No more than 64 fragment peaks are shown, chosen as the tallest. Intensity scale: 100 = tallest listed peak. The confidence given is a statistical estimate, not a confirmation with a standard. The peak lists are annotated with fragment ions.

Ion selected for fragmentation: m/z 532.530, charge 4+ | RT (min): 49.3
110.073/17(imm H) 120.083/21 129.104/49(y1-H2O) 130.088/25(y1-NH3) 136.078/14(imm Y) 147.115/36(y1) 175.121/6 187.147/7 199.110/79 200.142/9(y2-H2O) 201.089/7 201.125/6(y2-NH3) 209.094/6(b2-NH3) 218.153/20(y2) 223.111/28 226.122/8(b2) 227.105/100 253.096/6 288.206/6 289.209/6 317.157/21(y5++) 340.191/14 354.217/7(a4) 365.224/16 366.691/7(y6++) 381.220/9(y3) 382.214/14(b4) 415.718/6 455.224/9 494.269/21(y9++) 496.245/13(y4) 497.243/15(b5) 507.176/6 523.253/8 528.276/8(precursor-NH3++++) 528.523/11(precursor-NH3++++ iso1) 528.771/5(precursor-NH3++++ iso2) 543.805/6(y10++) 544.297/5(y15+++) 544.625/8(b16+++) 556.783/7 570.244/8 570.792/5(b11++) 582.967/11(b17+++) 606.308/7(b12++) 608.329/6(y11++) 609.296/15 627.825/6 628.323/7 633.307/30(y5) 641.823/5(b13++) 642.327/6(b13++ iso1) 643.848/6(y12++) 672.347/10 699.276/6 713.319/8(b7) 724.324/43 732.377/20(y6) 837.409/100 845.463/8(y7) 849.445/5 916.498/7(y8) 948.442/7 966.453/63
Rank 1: KN[Ammonia-loss]GVDTDKAEVAALVHDYAK
Estimated confidence: 75%
Could also be: none of these [25%]

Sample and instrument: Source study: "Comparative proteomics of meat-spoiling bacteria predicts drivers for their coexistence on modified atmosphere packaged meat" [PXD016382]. The sample: material: bacterial cells; medium: meat simulation medium; time: exponential growth phase. Digest: trypsin. Mass spectrometer Q Exactive HF-X, fragmentation HCD.